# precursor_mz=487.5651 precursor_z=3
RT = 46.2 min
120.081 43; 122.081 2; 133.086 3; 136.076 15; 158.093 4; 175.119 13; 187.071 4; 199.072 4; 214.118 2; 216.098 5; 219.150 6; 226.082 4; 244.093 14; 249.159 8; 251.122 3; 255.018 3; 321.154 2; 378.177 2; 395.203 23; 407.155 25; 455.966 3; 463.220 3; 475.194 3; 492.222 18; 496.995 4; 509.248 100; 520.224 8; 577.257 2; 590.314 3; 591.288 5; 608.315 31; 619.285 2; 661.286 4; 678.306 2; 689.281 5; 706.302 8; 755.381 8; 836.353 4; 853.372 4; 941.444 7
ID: NEYIGEFVNGYR [0.99]
Modifications: none; Calculated monoisotopic mass: 1459.6732 Da; Error: +0.2 ppm; Observed mass: 1459.673 Da; Residues whose order the peaks leave open: N1-E2, G10-Y11
Peak labels: 120.081: F immonium, 136.076: Y immonium, 158.093: y1-NH3, 175.119: y1, 187.071: int(GE), 214.118: int(VN), 216.098: a2, 226.082: b2-H2O, 244.093: b2, 321.154: y2-NH3, 378.177: y3-NH3, 395.203: y3, 407.155: b3, 463.220: int(EYIG), 492.222: y4-NH3, 509.248: y4, 577.257: b5, 591.288: y5-NH3, 608.315: y5, 678.306: a6, 689.281: b6-NH3, 706.302: b6, 755.381: y6, 836.353: b7-NH3, 853.372: b7, 941.444: y8

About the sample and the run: The sample analysed here came from Homo sapiens. Protease: trypsin. The method of fragmentation was HCD.